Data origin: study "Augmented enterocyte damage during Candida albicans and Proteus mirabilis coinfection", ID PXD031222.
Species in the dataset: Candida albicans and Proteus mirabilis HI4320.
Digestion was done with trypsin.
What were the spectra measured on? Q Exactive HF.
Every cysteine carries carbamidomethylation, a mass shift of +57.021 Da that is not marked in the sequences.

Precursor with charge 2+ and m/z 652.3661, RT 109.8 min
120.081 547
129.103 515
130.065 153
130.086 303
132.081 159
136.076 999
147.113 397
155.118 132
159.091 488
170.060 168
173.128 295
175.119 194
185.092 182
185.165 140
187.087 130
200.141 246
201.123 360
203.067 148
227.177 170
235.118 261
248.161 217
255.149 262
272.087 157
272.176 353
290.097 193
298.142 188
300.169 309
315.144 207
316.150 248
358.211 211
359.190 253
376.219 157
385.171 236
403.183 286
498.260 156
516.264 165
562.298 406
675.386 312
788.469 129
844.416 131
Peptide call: ISDSLIIWQTK
Est. probability: 99%
Other candidates: none
Elemental formula: C60H98N14O18; Theoretical neutral mass: 1302.7184 Da; Precursor error: -0.5 ppm; Explained intensity: 65%; Cleavages seen: 9 of 10; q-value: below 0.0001; Protein: Outer membrane assembly protein (asmA, B4ESZ0); Residues: 154-164; Order not shown by the fragments: I1-S2
Matched peaks:
129.103 → y1-18
130.086 → y1-17
147.113 → y1
159.091 → W immonium
173.128 → a2
201.123 → b2
203.067 → internal SD
227.177 → internal LI
248.161 → y2
272.087 → internal SDS-18
272.176 → internal IW-28
290.097 → internal SDS
298.142 → b3-18
300.169 → internal IW
315.144 → internal WQ
316.150 → b3
358.211 → y3-18
359.190 → y3-17
376.219 → y3
385.171 → b4-18
403.183 → b4
498.260 → b5-18
516.264 → b5
562.298 → y4
675.386 → y5
788.469 → y6